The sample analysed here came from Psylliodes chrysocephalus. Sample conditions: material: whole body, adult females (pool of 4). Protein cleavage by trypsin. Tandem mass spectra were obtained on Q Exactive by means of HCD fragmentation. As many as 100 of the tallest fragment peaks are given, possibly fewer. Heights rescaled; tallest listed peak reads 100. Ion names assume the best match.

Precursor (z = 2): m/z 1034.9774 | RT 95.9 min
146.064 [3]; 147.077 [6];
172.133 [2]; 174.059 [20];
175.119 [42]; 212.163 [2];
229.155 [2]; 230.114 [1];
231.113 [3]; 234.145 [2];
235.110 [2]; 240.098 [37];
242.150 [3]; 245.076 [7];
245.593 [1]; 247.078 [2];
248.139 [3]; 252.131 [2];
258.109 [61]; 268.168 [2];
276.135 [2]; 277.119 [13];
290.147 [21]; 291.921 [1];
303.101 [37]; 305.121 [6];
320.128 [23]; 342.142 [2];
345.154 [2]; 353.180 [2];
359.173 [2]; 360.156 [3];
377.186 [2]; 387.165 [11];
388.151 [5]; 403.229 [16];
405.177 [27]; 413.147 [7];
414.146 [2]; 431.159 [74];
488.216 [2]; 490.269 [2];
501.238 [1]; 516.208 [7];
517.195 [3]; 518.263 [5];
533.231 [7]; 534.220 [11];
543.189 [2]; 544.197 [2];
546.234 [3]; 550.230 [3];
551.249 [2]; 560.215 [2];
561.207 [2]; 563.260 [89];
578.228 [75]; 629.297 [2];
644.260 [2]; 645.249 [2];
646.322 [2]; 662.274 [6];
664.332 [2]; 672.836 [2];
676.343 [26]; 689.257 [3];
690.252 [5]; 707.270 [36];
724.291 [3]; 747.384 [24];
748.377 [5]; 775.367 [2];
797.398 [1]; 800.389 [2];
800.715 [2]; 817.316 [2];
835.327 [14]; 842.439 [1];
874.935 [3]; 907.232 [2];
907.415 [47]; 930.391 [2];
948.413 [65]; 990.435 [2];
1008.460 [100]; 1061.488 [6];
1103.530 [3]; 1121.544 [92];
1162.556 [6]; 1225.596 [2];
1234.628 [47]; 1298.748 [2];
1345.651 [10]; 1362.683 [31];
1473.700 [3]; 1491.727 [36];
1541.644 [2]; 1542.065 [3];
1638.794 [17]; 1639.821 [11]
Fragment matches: 175.12 = y1 | 290.15 = y2 | 403.23 = y3 | 563.26 = y4 | 676.34 = y5 | 747.38 = y6 | 907.42 = y7 | 1008.46 = y8 | 1121.54 = y9 | 1234.63 = y10 | 1362.68 = y11 | 1491.73 = y12 | 1638.79 = y13 | 174.06 = b1 | 303.10 = b2 | 431.16 = b3 | 578.23 = b4 | 707.27 = b5 | 835.33 = b6 | 948.41 = b7 | 1061.49 = b8 | 546.23 = y4-NH3 | 1103.53 = y9-H2O | 1345.65 = y11-NH3 | 672.84 = y11-H2O^2+ | 413.15 = b3-H2O | 560.22 = b4-H2O | 561.21 = b4-NH3 | 689.26 = b5-H2O | 817.32 = b6-H2O | 146.06 = a1 | 550.23 = a4 | 230.11 = internal-EQ-CO | 240.10 = internal-EQ-H2O | 242.15 = internal-QL | 248.14 = internal-QF-CO | 258.11 = internal-EQ | 276.14 = internal-QF | 277.12 = internal-FE | 387.17 = internal-EQF-H2O | 405.18 = internal-EQF | 518.26 = internal-FEQL | 534.22 = internal-EQFE
Interpretation: [Acetyl]-MEQFEQLLTC[Carbamidomethyl]AIC[Carbamidomethyl]LDR
Certainty: secure, 99%
Modifications: acetylation on the N-terminus, carbamidomethylation on C10 and carbamidomethylation on C13
Monoisotopic mass: 2067.9428 Da
Backbone bonds with an ion: 15 of 15
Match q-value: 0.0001
Taxon: Psylliodes chrysocephalus
Observed mass: 2067.940 Da
Residues whose order the peaks leave open: none